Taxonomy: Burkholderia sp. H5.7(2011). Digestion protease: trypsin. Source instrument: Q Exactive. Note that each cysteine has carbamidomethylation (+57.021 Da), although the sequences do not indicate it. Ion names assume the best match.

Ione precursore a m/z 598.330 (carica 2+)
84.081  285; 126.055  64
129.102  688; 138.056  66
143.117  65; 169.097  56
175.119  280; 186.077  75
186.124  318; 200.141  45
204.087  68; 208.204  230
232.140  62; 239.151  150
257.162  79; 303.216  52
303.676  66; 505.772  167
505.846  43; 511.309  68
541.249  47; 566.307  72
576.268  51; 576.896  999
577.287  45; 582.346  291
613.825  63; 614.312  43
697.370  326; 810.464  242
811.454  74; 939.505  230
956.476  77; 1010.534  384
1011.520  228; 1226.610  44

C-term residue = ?
It is arginine (R).

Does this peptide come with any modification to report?
None to report.

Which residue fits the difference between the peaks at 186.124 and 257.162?
The spacing of 71.038 matches alanine (A), whose residue mass is 71.037.

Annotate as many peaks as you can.
y1 175.119, y2 303.216, y4 511.309, y5 582.346, y6 697.370, y7 810.464, y8 939.505, y9 1010.534, y9^2+ 505.772, b2 186.124, b3 257.162, b6 614.312, b2-NH3 169.097, b3-H2O 239.151, int. KA 200.141, Imm-K-NH3 84.081

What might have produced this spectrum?
GKAELDAAHKR 99%

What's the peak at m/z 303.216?
m/z 303.216, ion y2, the last 2 residues (KR), charge 1+.

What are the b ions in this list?
b2, b3 and b6.

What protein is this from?
ATP synthase subunit b (atpF, A0A2S8IZ05, Burkholderia cepacia), residues 50 to 60; number of other genes with the same peptide: 1.